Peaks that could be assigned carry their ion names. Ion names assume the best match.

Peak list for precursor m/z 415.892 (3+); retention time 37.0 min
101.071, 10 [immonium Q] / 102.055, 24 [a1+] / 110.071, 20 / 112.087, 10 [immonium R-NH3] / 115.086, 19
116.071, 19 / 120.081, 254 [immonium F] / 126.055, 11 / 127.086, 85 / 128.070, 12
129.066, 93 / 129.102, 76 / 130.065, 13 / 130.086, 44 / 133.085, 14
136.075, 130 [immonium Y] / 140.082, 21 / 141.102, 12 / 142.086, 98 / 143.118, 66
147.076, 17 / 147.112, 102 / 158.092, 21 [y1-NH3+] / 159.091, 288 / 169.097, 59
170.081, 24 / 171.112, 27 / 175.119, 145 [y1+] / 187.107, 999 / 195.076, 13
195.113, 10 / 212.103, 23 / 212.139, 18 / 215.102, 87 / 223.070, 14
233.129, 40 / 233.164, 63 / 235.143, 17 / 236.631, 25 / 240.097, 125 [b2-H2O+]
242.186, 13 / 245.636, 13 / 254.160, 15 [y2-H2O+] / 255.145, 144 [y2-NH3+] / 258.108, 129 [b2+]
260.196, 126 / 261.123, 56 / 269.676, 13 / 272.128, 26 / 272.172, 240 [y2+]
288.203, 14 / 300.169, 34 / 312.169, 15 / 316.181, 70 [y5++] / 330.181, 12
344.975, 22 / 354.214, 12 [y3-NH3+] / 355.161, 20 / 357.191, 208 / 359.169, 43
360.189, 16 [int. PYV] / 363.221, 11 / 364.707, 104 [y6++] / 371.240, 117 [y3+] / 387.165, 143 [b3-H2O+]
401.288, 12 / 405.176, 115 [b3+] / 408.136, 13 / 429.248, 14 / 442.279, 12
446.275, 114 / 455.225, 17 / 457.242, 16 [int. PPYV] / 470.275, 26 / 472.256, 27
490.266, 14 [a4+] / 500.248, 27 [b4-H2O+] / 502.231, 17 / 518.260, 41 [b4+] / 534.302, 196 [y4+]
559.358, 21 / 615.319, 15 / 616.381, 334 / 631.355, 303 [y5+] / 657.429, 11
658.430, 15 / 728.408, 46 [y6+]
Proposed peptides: {"EQFIPPYVPR": "99%"}
Formula: C60H88N14O15
Calculated monoisotopic mass: 1244.6554 Da
Share of listed intensity explained: 40%
Backbone bonds with an ion: 8 of 9
Source protein: Epidermal growth factor receptor kinase substrate 8 (EPS8, Q12929)
Species: Homo sapiens
Order not fixed by the main ion series: E1-Q2

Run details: The biological material was derived from Homo sapiens. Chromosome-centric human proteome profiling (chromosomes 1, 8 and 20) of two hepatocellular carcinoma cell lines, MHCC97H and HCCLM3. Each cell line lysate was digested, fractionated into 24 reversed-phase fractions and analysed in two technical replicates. Conditions of this sample: run type: fraction series; strain: HCCLM3; material: cells; health: hepatocellular carcinoma; method: Q Exactive, data-dependent LC-MS/MS. The method of fragmentation was HCD.